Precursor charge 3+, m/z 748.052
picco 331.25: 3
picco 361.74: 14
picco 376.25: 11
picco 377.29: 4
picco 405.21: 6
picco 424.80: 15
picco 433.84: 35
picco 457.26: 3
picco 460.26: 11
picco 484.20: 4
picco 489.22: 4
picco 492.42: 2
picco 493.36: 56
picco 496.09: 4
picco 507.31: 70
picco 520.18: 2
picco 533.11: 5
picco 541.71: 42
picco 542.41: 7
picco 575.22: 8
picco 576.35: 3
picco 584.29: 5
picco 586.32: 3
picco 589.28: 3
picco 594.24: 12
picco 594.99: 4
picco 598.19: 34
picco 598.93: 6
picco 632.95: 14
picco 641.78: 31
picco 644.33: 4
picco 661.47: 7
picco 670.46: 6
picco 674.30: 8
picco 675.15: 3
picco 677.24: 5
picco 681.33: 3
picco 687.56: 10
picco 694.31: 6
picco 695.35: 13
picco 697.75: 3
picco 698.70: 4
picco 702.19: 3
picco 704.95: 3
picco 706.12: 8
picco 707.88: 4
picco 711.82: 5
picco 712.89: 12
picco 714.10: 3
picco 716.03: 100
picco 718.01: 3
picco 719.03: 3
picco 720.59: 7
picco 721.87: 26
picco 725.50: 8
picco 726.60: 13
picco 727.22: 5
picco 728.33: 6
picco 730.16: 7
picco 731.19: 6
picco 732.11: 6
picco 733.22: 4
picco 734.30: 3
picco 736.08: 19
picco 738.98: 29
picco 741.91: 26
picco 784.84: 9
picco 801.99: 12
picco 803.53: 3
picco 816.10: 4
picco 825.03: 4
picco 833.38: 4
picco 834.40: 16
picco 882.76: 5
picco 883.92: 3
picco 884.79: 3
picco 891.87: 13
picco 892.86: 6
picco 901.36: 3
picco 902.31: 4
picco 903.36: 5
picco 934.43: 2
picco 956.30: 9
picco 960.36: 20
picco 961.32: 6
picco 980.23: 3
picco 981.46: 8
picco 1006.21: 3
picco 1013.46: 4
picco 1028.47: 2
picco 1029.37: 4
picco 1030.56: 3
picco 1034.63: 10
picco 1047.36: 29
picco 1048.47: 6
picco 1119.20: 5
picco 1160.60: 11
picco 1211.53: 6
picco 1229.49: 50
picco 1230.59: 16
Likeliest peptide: (tmt)-NLHQSGFS(-h2o)LSGTQVDEGVR (prob. 90%)
PTMs: a TMT 6/10/11-plex tag on the N-terminus and dehydration on S8
Theoretical neutral mass: 2241.1341 Da
Intensity explained: 47%
Observed mass: 2241.134 Da
Order taken from the database: N1-L2, S5-G6, T12-Q13, G17-V18
Fragment assignments:
361.74  b4^2+
433.84  b6^2+
457.26  b2
460.26  y4
507.31  b7^2+
541.71  b8^2+
575.22  y5
576.35  y5 13C
594.24  b3
598.19  b9^2+
632.95  b10-H2O^2+
641.78  b10^2+
674.30  y6
675.15  y6 13C
741.91  p-H2O^3+
784.84  b13^2+
834.40  b14^2+
891.87  b15^2+
903.36  y8
956.30  b16^2+
960.36  y9
961.32  y9 13C
1013.46  b7
1034.63  b18^2+
1047.36  y10
1048.47  y10 13C
1160.60  y11
1229.49  y12
1230.59  y12 13C

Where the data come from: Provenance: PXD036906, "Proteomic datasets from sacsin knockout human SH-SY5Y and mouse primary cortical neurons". The sample comes from Mus musculus. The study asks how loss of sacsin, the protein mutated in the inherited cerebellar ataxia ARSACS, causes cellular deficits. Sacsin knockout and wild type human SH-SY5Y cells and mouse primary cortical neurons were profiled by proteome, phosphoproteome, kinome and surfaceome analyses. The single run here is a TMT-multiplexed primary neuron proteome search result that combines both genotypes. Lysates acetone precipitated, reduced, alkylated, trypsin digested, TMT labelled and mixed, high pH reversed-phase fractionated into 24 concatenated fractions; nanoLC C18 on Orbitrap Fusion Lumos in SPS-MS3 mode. Digestion protease: trypsin. Which fragmentation method? CID. Low-resolution MS/MS; allow 0.5 m/z on fragment masses.